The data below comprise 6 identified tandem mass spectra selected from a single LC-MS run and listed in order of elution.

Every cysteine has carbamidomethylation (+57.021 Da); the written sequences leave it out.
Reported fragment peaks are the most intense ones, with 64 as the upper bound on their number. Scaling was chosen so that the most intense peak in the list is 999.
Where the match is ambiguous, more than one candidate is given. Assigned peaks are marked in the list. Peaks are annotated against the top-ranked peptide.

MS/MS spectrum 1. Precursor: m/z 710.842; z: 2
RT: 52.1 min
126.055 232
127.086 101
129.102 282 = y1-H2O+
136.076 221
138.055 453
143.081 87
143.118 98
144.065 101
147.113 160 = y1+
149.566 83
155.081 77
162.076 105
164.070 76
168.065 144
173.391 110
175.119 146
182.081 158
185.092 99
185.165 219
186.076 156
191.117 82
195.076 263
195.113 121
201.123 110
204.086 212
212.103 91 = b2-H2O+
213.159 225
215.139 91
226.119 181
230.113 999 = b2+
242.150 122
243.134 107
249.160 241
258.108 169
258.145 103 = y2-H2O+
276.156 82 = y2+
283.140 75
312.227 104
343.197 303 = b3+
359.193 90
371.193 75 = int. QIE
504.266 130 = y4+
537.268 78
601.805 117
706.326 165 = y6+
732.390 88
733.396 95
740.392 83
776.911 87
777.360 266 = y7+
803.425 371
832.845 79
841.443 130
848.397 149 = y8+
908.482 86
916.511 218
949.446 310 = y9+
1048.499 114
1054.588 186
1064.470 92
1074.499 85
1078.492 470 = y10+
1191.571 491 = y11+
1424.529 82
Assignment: TQIETAASDVEEK, 99%
Mods: none

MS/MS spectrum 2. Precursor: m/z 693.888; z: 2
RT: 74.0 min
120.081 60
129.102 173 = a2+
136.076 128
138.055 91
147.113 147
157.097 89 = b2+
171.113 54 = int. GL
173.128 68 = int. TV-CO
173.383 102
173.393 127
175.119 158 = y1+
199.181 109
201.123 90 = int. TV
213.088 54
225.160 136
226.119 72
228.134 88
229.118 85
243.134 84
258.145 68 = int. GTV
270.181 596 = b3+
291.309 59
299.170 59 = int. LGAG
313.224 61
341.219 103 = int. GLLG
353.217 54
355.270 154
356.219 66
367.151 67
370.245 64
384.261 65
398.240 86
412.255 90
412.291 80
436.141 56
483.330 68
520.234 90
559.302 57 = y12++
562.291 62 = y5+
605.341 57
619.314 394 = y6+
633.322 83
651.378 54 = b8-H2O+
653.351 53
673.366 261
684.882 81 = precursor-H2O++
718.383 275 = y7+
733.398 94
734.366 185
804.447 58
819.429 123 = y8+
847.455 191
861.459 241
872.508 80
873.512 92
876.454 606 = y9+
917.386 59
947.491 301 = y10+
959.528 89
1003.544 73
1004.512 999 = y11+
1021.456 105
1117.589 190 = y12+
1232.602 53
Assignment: VGLLGAGTVGSQTAR, 99%
Mods: none

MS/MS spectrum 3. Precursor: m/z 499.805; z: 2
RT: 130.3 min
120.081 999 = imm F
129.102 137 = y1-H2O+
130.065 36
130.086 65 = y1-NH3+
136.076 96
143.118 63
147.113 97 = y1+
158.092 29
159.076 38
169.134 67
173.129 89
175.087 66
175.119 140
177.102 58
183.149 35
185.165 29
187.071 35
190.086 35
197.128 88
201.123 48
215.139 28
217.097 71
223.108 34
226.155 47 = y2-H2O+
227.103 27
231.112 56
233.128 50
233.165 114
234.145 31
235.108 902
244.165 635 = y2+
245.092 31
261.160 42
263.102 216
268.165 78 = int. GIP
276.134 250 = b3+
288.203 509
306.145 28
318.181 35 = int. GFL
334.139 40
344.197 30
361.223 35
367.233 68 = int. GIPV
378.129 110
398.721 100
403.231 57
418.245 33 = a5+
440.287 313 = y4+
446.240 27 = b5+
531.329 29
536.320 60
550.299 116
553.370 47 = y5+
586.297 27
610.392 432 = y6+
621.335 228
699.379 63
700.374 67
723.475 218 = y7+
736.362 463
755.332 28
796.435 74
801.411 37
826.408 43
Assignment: AGFLGIPVPK, 99%
Mods: none

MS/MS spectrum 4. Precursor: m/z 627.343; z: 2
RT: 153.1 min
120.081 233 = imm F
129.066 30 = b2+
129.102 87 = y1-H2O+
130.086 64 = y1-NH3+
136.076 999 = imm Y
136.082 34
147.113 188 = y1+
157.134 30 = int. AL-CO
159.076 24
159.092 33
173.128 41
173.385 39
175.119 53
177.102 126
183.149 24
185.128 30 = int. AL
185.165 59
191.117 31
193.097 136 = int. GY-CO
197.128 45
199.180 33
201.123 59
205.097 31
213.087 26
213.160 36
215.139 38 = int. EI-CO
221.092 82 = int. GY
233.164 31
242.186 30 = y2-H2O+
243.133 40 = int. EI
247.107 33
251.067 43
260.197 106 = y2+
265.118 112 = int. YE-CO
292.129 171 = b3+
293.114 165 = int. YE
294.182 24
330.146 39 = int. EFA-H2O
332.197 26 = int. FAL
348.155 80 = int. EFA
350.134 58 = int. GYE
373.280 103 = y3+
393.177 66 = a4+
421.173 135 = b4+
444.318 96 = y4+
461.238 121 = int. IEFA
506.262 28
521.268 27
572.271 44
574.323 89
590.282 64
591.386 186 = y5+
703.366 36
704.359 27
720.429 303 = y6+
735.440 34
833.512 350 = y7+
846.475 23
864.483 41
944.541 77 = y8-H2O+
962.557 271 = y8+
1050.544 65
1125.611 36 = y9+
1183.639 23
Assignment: AGYEIEFALIK, 99%
Mods: none

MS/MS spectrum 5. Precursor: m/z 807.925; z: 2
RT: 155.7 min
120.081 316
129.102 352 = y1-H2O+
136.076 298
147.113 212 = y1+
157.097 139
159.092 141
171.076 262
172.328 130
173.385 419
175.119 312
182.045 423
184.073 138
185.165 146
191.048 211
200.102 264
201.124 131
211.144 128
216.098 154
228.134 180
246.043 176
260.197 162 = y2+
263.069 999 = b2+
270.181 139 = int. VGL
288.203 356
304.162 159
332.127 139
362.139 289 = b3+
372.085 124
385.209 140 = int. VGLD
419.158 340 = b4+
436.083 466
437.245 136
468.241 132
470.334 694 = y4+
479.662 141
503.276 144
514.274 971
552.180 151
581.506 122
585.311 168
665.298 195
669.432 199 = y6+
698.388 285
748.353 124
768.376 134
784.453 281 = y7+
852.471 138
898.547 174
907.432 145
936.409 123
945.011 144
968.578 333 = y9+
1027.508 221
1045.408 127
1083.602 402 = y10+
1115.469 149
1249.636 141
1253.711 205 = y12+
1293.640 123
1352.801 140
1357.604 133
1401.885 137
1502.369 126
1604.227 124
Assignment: DM[Oxidation]VGLDALDAQPLLK, 99%
Mods: oxidation on M2

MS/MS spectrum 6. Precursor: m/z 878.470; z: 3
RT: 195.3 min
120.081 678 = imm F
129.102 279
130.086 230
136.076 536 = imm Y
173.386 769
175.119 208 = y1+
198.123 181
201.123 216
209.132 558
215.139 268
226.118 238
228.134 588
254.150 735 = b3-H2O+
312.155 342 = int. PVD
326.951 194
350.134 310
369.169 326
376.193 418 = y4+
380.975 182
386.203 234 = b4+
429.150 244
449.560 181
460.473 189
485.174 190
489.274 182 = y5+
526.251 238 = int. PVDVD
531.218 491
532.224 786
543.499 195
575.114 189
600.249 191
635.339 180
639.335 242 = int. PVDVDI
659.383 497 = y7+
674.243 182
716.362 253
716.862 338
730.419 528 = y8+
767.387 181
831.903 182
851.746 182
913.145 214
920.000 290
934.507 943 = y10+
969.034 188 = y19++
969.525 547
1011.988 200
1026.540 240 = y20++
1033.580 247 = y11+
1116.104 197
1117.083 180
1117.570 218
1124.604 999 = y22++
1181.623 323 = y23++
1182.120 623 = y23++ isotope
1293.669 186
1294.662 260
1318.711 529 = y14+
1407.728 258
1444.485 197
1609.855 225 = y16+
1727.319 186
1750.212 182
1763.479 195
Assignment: GTINPVDVDIYKGEVVGFAGLLGSGR, 99%
Mods: none

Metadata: Label-free metaproteomics of stool microbes from healthy volunteers and ulcerative colitis patients, run in parallel with 16S rRNA sequencing, to find proteins differing between the groups. A subset of samples was also enriched with a biotinylated fluorophosphonate probe to profile active serine hydrolases. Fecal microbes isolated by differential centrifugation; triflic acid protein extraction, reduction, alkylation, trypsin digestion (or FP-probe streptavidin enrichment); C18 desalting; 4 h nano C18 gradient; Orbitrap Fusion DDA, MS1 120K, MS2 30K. Conditions of this sample: organism: human gut microbiota; material: fecal microbes (stool). Digestion: trypsin. These are HCD spectra acquired on Orbitrap Fusion.